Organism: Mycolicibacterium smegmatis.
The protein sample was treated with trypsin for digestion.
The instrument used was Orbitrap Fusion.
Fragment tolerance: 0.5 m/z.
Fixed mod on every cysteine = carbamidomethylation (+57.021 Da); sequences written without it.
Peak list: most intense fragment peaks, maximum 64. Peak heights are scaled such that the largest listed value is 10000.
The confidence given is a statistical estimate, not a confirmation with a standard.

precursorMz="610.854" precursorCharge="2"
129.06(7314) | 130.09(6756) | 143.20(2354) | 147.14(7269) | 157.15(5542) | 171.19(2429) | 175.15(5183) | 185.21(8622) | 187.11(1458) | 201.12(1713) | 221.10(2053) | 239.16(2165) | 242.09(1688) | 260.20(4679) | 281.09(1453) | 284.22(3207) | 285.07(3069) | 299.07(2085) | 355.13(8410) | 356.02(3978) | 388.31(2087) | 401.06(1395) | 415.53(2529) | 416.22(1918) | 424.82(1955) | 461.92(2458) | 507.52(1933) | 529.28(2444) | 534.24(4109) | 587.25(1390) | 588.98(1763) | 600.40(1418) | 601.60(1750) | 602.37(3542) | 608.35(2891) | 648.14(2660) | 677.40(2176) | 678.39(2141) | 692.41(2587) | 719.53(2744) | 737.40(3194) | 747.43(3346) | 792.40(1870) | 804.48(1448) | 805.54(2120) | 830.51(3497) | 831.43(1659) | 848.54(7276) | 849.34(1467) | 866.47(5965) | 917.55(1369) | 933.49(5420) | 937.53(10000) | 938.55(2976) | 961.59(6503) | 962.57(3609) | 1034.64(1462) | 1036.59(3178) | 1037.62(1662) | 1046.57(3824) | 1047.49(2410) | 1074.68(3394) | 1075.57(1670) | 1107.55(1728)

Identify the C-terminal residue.
Residue: lysine (K).

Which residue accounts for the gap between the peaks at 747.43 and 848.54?
With a residue mass of 101.05, threonine (T) matches the gap of 101.11.

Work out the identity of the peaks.
147.14: y1, 260.20: y2, 747.43: b6, 830.51: b7-H2O, 848.54: b7, 849.34: b7+i, 961.59: b8, 962.57: b8+i, 1074.68: b9, 1075.57: b9+i

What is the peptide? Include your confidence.
TNREFVTLLK
Assignment confidence: 0.99
Competing matches: none in contention

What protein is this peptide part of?
Probable enoyl-CoA hydratase EchA17 (MSMEI_5063, I7G713), residues 248 to 257; the same sequence is also encoded elsewhere (other genes: 1).

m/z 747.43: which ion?
The ion at m/z 747.43 is b6, corresponding to the first 6 residues (TNREFV), charge 1+.